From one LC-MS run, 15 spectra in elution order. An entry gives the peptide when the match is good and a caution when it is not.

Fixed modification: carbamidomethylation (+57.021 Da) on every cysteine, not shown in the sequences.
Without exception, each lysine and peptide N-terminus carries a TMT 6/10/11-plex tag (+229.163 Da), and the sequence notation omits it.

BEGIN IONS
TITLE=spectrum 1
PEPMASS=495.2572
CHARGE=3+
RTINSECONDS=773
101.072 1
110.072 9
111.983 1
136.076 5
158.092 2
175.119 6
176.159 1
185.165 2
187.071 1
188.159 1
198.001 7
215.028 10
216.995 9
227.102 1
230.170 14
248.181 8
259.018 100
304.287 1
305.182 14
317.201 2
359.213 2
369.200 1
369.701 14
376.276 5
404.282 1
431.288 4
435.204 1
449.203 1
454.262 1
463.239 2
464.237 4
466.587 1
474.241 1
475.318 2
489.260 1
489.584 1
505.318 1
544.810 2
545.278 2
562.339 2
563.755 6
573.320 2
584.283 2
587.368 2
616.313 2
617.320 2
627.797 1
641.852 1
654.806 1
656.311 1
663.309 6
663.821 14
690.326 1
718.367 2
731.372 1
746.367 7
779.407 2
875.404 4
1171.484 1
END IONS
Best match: SHYEEGPGK with a sodium ion in place of a proton (+21.982 Da); the site is not settled, probable, 90%
Peak identities: 376.276 [y(1)+], 587.368 [y(4)+], 369.701 [y(5)++], 584.283 [y(8)++], 317.201 [b(1)+], 454.262 [b(2)+], 617.320 [b(3)+], 746.367 [b(4)+], 449.203 [b(5)++], 718.367 [a(4)+], 489.260 [precursor-H2O+++], 489.584 [precursor-NH3+++], 110.072 [Imm-H], 136.076 [Imm-Y], 230.170 [whole tag]

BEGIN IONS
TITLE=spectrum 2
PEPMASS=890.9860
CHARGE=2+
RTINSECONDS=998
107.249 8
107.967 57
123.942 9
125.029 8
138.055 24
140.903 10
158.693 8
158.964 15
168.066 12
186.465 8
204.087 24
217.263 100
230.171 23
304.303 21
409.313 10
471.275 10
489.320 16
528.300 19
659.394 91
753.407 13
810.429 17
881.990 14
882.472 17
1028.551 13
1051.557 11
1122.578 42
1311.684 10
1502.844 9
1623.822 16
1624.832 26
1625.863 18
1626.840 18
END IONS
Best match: GPSGPQGPSGAP(+15.99)GP(+15.99)K, likely, 75%
Peak identities: 489.320 [y(2)+], 659.394 [y(4)+], 1028.551 [y(9)+], 471.275 [b(3)+], 528.300 [b(4)+], 753.407 [b(6)+], 810.429 [b(7)+], 1051.557 [b(10)+], 1122.578 [b(11)+], 881.990 [precursor-H2O++], 882.472 [precursor-NH3++], 230.171 [whole tag]

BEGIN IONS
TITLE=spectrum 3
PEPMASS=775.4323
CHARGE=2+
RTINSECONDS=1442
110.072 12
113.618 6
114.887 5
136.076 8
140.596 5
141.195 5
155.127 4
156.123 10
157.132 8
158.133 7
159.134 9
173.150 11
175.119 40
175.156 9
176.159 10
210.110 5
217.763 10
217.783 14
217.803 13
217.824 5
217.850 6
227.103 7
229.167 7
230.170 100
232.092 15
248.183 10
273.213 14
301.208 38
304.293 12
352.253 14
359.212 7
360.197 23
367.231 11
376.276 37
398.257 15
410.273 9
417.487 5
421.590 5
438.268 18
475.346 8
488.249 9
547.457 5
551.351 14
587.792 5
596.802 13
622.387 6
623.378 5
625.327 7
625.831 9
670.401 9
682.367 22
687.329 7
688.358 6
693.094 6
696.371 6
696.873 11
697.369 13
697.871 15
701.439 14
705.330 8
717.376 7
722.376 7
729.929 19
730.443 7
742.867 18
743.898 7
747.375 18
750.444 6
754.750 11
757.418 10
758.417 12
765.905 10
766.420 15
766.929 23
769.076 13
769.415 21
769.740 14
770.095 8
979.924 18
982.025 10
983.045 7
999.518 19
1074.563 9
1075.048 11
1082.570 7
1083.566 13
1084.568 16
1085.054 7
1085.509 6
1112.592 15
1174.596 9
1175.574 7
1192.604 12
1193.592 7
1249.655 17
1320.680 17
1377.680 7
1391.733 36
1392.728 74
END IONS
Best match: AHIAQLCEK with a sodium ion in place of a proton (+21.982 Da); the site is not settled, probable, 90%
Peak identities: 376.276 [y(1)+], 687.329 [y(3)+], 999.518 [y(6)+], 1112.592 [y(7)+], 1249.655 [y(8)+], 625.327 [y(8)++], 301.208 [b(1)+], 438.268 [b(2)+], 551.351 [b(3)+], 622.387 [b(4)+], 750.444 [b(5)+], 1174.596 [b(8)+], 587.792 [b(8)++], 273.213 [a(1)+], 410.273 [a(2)+], 766.420 [precursor-H2O++], 766.929 [precursor-NH3++], 110.072 [Imm-H], 230.170 [whole tag], 625.831 [y(8)++ iso1]

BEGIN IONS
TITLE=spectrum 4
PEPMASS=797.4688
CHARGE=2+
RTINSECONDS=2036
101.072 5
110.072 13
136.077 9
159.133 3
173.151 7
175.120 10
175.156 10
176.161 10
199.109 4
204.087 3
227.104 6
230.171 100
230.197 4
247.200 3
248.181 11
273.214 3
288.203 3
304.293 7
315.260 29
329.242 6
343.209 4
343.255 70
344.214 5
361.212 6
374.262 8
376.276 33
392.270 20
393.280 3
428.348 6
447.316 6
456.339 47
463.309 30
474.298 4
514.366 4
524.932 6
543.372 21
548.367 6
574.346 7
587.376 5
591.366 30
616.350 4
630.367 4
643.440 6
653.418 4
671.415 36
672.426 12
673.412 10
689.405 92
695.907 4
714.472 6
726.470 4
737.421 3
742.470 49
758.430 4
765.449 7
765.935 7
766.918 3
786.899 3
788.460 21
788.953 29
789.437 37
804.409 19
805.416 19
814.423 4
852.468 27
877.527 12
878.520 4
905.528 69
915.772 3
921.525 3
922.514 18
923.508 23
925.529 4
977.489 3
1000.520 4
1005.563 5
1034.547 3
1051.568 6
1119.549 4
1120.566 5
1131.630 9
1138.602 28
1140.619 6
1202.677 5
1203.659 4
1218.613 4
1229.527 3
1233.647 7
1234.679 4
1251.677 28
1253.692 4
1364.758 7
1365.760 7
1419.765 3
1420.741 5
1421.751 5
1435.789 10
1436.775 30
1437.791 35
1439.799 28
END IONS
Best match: none found

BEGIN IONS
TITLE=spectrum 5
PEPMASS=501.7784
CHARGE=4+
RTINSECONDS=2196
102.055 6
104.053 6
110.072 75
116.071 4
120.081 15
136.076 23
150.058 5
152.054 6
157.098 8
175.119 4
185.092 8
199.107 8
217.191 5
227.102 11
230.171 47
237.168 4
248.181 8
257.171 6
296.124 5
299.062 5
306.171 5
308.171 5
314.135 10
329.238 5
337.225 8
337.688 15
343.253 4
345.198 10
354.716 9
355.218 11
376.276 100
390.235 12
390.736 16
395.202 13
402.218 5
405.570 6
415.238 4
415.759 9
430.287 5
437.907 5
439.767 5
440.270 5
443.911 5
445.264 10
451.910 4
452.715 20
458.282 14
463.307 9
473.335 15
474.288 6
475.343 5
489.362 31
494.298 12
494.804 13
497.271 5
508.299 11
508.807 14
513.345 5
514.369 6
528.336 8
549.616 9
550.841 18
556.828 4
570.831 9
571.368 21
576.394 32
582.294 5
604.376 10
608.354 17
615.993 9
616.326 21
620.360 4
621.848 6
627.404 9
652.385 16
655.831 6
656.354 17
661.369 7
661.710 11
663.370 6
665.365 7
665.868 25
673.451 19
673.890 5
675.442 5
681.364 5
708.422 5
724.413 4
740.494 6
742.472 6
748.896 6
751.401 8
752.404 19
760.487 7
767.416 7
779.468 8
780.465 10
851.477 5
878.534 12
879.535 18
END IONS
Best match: VGELKDDDFEK, carrying a sodium ion in place of a proton (+21.982 Da) at an undetermined site, probable, 90%
Peak identities: 376.276 [y(1)+], 337.688 [y(3)++], 395.202 [y(4)++], 452.715 [y(5)++], 497.271 [y(8)+++], 329.238 [b(1)+], 550.841 [b(6)++], 608.354 [b(7)++], 665.868 [b(8)++], 656.354 [y(3)-H2O+], 102.055 [Imm-E], 120.081 [Imm-F], 230.171 [whole tag]

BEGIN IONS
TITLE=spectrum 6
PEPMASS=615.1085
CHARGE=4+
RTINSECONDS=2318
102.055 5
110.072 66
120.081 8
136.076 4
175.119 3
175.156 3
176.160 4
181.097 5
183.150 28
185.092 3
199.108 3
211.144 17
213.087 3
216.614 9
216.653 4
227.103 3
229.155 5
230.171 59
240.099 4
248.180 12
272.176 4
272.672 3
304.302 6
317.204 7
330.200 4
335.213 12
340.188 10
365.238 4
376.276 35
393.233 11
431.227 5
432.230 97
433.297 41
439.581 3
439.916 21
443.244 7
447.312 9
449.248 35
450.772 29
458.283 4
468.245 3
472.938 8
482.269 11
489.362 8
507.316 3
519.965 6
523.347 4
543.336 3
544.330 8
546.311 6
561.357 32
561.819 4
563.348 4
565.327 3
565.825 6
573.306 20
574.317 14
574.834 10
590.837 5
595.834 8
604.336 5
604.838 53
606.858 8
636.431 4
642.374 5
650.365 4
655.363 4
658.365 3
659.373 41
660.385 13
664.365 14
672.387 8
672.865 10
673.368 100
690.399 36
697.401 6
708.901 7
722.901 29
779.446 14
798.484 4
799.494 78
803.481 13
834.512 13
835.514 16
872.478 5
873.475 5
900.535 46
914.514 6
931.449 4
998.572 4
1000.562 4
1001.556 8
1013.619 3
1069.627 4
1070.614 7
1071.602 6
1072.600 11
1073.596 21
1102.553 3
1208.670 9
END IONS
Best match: ARGSIFNSGSHVLPLEQGK isolated at M+2, probable, 85%
Modifications: only the fixed ones; Calculated mass: 2454.3749 Da; Matched intensity: 38%
Peak identities: 376.276 [y(1)+], 433.297 [y(2)+], 561.357 [y(3)+], 690.399 [y(4)+], 803.481 [y(5)+], 900.535 [y(6)+], 450.772 [y(6)++], 1013.619 [y(7)+], 507.316 [y(7)++], 697.401 [y(11)++], 229.155 [b(2)++], 544.330 [y(3)-NH3+], 272.672 [y(3)-NH3++], 672.387 [y(4)-H2O+], 673.368 [y(4)-NH3+], 660.385 [y(10)-NH3++], 340.188 [PLE internal], 468.245 [PLEQ internal], 102.055 [Imm-E], 110.072 [Imm-H], 120.081 [Imm-F], 230.171 [whole tag]

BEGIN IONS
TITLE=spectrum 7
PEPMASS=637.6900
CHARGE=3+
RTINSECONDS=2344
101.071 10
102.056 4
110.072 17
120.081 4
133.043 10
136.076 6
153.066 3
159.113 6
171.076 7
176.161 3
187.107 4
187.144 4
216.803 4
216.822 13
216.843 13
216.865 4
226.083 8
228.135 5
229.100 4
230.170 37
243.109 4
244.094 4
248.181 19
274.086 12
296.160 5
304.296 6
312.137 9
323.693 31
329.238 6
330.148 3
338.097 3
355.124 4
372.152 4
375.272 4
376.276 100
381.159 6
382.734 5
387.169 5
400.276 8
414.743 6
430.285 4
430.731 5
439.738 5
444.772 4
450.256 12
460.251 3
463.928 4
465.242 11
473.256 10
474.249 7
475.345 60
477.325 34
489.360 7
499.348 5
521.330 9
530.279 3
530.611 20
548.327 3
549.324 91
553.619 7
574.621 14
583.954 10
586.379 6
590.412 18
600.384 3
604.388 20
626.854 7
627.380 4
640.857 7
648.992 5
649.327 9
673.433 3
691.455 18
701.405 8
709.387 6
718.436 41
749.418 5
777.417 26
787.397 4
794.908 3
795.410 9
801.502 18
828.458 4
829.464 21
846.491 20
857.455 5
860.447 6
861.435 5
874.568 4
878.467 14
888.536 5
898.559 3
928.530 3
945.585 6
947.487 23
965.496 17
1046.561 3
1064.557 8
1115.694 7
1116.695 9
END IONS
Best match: GYVPMTSVQNEVK isolated at M+1, confident, 99%
Modifications: only the fixed ones; Calculated mass: 1909.0385 Da; Matched intensity: 54%
Peak identities: 376.276 [y(1)+], 475.345 [y(2)+], 604.388 [y(3)+], 718.436 [y(4)+], 846.491 [y(5)+], 450.256 [b(2)+], 549.324 [b(3)+], 777.417 [b(5)+], 878.467 [b(6)+], 965.496 [b(7)+], 1064.557 [b(8)+], 586.379 [y(3)-H2O+], 701.405 [y(4)-NH3+], 829.464 [y(5)-NH3+], 414.743 [y(5)-H2O++], 928.530 [y(6)-NH3+], 860.447 [b(6)-H2O+], 947.487 [b(7)-H2O+], 1046.561 [b(8)-H2O+], 521.330 [a(3)+], 749.418 [a(5)+], 159.113 [SV-CO internal], 187.107 [SV internal], 226.083 [NE-H2O internal], 228.135 [VQ internal], 229.100 [PM internal], 243.109 [QN internal], 244.094 [NE internal], 312.137 [PMT-H2O internal], 330.148 [PMT internal], 372.152 [QNE internal], 101.071 [Imm-Q], 102.056 [Imm-E], 136.076 [Imm-Y], 230.170 [whole tag]

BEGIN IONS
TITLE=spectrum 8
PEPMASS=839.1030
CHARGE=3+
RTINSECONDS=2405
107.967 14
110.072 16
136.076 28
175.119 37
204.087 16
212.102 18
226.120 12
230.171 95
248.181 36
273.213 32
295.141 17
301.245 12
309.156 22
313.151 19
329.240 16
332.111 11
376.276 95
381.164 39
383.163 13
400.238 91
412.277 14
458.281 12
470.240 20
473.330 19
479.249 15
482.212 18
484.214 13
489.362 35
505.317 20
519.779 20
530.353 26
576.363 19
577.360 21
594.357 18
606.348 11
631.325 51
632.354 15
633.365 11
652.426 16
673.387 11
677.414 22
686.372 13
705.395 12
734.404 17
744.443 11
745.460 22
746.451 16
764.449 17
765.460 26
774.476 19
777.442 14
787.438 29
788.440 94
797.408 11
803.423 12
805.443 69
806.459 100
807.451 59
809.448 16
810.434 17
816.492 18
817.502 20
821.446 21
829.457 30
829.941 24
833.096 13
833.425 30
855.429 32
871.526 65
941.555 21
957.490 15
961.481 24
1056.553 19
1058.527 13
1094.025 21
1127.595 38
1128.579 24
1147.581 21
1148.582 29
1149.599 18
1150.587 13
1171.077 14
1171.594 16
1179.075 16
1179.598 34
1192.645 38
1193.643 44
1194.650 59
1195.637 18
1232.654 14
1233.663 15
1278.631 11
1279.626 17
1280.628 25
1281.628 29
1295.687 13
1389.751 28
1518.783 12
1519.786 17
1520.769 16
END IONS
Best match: no peptide assigned

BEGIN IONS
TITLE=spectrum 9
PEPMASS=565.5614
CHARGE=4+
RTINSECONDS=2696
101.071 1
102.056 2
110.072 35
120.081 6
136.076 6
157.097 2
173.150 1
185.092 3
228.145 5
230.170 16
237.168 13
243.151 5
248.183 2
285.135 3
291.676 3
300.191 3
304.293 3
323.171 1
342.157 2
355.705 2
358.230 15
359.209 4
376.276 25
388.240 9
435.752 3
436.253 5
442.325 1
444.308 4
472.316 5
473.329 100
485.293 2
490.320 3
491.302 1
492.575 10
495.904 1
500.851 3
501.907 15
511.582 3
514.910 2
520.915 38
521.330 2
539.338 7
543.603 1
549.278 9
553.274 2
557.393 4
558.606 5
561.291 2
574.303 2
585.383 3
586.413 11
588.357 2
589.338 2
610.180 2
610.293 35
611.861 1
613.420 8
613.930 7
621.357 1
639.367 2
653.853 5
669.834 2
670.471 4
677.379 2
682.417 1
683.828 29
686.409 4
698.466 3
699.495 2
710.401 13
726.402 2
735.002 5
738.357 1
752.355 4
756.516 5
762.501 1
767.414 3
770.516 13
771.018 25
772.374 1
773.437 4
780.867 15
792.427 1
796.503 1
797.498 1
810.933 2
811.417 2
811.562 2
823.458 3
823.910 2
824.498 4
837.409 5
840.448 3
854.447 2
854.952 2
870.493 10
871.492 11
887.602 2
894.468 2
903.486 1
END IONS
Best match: GAPPSSNIEDFHGLLPK and a sodium ion in place of a proton (+21.982 Da), position not fixed by the fragments, probable, 90%
Peak identities: 376.276 [y(1)+], 473.329 [y(2)+], 237.168 [y(2)++], 586.413 [y(3)+], 699.495 [y(4)+], 756.516 [y(5)+], 589.338 [y(8)++], 653.853 [y(9)++], 710.401 [y(10)++], 767.414 [y(11)++], 810.933 [y(12)++], 854.447 [y(13)++], 358.230 [b(2)+], 639.367 [b(5)+], 726.402 [b(6)+], 840.448 [b(7)+], 752.355 [b(12)++], 780.867 [b(13)++], 837.409 [b(14)++], 894.468 [y(14)-NH3++], 621.357 [b(5)-H2O+], 157.097 [PS-CO internal], 185.092 [PS internal], 285.135 [FH internal], 342.157 [FHG internal], 102.056 [Imm-E], 110.072 [Imm-H], 120.081 [Imm-F], 230.170 [whole tag], 854.952 [y(13)++ iso1]

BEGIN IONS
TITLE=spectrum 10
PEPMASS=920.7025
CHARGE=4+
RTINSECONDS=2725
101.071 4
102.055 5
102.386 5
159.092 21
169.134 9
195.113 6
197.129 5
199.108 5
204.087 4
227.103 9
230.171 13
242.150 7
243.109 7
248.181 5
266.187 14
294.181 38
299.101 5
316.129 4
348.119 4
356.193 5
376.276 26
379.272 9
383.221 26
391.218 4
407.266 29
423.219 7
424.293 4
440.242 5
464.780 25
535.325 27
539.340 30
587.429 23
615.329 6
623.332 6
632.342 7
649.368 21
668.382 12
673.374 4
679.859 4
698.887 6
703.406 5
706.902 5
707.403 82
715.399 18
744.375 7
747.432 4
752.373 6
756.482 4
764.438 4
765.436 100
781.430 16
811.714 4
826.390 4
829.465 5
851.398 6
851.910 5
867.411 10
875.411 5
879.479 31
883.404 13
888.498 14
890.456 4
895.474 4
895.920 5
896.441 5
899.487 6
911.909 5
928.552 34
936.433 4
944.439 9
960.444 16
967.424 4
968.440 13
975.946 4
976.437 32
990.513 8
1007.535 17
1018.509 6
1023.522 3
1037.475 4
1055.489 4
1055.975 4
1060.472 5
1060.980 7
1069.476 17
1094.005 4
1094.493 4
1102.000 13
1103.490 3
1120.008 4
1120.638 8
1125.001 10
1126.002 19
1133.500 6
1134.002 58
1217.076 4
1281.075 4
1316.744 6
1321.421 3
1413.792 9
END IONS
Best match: none found

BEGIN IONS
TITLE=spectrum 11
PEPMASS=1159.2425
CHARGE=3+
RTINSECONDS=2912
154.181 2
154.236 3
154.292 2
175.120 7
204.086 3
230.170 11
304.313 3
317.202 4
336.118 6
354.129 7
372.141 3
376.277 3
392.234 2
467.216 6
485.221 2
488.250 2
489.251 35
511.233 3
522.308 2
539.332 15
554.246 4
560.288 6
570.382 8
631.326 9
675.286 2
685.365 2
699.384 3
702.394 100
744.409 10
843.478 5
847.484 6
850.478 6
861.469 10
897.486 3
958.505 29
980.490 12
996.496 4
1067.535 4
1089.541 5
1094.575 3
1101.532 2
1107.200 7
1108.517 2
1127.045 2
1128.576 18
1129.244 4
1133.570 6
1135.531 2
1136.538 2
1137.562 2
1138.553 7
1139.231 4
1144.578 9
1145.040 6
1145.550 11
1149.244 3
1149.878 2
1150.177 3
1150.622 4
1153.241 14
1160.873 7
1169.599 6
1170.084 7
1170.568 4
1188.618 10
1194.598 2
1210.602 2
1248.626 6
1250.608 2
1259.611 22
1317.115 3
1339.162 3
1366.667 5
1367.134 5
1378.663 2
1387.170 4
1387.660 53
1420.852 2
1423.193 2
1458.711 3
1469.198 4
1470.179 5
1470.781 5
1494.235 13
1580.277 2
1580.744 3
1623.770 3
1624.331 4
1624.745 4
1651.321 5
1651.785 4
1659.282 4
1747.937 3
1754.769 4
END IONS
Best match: SGDAAIVDMVPGKPMCVESFSDYPPLGR, carrying a sodium ion in place of a proton (+21.982 Da) at an undetermined site, probable, 90%
Peak identities: 175.120 [y(1)+], 539.332 [y(5)+], 702.394 [y(6)+], 1138.553 [y(10)+], 1366.667 [y(12)+], 1754.769 [y(15)+], 1133.570 [y(18)++], 1248.626 [y(20)++], 1317.115 [y(21)++], 1423.193 [y(23)++], 1458.711 [y(24)++], 1494.235 [y(25)++], 996.496 [y(25)+++], 1580.277 [y(27)++], 317.202 [b(1)+], 489.251 [b(3)+], 560.288 [b(4)+], 631.326 [b(5)+], 744.409 [b(6)+], 843.478 [b(7)+], 980.490 [b(8)+], 1210.602 [b(10)+], 861.469 [b(13)++], 1169.599 [b(18)++], 1387.660 [b(22)++], 1469.198 [b(23)++], 1651.321 [b(27)++], 522.308 [y(5)-NH3+], 685.365 [y(6)-NH3+], 1378.663 [b(22)-H2O++], 1153.241 [precursor-H2O+++], 230.170 [whole tag]

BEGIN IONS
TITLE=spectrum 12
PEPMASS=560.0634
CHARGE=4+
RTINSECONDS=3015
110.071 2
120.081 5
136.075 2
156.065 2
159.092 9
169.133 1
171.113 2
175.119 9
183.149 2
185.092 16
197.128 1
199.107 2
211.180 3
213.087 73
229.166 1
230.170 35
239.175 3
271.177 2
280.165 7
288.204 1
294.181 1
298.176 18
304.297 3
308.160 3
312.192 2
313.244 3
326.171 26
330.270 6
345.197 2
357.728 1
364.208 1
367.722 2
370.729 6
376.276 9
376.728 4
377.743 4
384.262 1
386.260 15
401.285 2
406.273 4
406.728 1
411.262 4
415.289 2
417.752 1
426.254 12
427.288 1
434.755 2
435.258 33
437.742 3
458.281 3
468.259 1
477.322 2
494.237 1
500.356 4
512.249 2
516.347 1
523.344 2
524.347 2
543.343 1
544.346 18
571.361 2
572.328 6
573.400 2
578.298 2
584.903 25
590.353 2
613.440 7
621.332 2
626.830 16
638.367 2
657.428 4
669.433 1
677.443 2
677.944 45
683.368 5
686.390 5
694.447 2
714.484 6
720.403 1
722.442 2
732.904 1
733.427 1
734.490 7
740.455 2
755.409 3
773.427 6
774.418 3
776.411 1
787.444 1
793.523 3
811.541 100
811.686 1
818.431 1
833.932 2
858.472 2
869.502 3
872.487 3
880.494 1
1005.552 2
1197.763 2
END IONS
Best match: unknown

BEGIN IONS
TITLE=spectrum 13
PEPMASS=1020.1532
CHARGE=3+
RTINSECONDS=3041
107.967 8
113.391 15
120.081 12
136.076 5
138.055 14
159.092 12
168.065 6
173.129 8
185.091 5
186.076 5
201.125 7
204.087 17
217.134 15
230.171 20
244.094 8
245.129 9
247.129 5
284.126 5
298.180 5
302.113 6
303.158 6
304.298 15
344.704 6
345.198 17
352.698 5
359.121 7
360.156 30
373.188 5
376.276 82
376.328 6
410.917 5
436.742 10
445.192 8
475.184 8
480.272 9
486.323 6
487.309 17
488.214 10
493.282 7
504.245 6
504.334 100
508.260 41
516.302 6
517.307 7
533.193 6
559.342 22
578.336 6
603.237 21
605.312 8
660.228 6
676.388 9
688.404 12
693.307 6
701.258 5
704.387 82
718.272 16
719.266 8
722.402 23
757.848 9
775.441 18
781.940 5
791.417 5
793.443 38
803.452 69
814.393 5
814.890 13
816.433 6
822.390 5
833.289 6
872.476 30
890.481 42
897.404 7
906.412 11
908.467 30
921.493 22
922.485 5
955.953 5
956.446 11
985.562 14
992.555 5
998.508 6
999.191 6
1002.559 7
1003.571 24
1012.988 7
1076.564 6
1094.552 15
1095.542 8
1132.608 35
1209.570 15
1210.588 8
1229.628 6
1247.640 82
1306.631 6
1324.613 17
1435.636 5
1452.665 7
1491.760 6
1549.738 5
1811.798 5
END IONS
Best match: DYPVVSIEDPFDQDDWDAW(+31.99)QK, probable, 90%
Modifications: dioxidation on W19; Calculated mass: 3057.4286 Da; Precursor mass error: +3.0 ppm; Matched intensity: 70%
Peak identities: 376.276 [y(1)+], 504.334 [y(2)+], 722.402 [y(3)+], 793.443 [y(4)+], 908.467 [y(5)+], 1094.552 [y(6)+], 1209.570 [y(7)+], 1324.613 [y(8)+], 1452.665 [y(9)+], 1811.798 [y(12)+], 906.412 [y(12)++], 345.198 [b(1)+], 508.260 [b(2)+], 605.312 [b(3)+], 704.387 [b(4)+], 803.452 [b(5)+], 890.481 [b(6)+], 1003.571 [b(7)+], 1132.608 [b(8)+], 1247.640 [b(9)+], 1491.760 [b(11)+], 486.323 [y(2)-H2O+], 487.309 [y(2)-NH3+], 1435.636 [y(9)-NH3+], 897.404 [y(12)-H2O++], 872.476 [b(6)-H2O+], 985.562 [b(7)-H2O+], 1229.628 [b(9)-H2O+], 480.272 [a(2)+], 676.388 [a(4)+], 173.129 [SI-CO internal], 201.125 [SI internal], 217.134 [PF-CO internal], 244.094 [DQ internal], 245.129 [PF internal], 302.113 [DW internal], 359.121 [DQD internal], 360.156 [DPF internal], 445.192 [SIED internal], 475.184 [DPFD internal], 488.214 [PFDQ internal], 718.272 [PFDQDD internal], 120.081 [Imm-F], 136.076 [Imm-Y], 159.092 [Imm-W], 230.171 [whole tag]

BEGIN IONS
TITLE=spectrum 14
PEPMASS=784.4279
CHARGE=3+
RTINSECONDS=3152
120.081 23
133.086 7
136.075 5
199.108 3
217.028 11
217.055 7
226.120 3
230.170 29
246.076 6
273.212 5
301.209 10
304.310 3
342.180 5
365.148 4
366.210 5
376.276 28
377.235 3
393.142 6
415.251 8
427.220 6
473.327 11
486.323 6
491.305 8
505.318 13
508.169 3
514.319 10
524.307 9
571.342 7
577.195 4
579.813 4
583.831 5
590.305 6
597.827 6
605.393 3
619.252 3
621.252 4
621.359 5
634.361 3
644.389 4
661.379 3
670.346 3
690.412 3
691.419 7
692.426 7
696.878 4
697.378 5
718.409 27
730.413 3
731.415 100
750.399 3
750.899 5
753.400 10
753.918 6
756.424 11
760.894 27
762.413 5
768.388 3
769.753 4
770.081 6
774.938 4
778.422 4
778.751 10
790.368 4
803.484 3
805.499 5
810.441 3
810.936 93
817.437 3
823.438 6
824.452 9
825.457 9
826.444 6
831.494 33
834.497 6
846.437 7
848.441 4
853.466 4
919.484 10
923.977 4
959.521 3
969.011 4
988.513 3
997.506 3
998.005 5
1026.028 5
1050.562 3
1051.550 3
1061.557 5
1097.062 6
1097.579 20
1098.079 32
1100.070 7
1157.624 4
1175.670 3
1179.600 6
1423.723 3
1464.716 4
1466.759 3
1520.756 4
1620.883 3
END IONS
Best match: no reliable match

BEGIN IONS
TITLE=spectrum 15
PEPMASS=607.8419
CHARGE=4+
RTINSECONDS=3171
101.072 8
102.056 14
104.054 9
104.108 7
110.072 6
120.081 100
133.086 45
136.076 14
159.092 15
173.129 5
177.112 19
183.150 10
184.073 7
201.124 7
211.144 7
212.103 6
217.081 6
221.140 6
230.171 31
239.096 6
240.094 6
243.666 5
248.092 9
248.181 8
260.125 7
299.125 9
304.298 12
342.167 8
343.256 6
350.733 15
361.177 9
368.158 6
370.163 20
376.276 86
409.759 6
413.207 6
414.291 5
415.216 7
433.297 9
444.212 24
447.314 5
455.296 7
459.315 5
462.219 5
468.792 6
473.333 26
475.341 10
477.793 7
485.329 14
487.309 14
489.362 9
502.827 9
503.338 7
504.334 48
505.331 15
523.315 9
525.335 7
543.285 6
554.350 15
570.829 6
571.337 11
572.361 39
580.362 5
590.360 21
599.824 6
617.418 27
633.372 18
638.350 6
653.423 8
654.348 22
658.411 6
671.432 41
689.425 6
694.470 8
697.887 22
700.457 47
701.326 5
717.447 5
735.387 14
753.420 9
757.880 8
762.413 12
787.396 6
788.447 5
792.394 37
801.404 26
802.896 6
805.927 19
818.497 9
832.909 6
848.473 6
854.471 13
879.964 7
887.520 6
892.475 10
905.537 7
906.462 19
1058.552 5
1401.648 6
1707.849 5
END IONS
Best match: unknown

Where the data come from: Origin (species): Rattus norvegicus. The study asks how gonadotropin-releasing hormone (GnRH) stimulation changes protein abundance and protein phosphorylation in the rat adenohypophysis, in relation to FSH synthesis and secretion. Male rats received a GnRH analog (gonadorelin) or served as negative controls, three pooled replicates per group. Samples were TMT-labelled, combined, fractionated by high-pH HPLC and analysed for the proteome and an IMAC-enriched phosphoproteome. Sample details: material: adenohypophysis; multiplexed conditions: negative control and GnRH (gonadorelin) treated. Protease used: trypsin. Acquisition details: instrument Q Exactive HF, fragmentation HCD.